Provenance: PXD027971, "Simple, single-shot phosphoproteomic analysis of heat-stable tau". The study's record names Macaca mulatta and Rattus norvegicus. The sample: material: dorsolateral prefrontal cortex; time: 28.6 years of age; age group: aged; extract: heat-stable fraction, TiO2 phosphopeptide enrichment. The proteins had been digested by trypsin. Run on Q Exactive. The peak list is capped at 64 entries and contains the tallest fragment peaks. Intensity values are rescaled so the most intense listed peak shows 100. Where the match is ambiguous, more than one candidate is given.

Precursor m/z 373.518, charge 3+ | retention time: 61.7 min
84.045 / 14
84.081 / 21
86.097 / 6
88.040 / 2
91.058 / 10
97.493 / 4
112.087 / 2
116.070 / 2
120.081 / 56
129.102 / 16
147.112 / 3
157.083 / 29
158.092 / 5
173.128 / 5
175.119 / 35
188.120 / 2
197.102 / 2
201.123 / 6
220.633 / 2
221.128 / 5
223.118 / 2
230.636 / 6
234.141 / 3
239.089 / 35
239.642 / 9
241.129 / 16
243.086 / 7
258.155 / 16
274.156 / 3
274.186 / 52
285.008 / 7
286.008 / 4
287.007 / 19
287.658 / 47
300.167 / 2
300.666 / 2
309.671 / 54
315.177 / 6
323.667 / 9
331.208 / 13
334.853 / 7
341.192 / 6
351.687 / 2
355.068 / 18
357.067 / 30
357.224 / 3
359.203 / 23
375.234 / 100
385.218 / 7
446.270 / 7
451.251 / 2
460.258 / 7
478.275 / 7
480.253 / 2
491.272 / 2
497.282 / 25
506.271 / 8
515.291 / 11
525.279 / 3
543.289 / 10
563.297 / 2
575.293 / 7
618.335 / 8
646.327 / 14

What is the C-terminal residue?
R (arginine).

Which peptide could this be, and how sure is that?
TRTFS[Phospho]ATVR, almost certain

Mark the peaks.
R-NH3 immonium 112.087
F immonium 120.081
y1-NH3 158.092
int TV-CO 173.128
y1 175.119
y3 2+ 188.120
int TV 201.123
b2-NH3 241.129
b2 258.155
y2 274.186
b6-H3PO4 2+ 323.667
a3 331.208
b3-H2O 341.192
y3-H2O 357.224
b3 359.203
y3 375.234
y4 446.270
y8-H3PO4 2+ 460.258
a4 478.275
b4 506.271
y5-H3PO4 515.291
b5-H3PO4 575.293
b6-H3PO4 646.327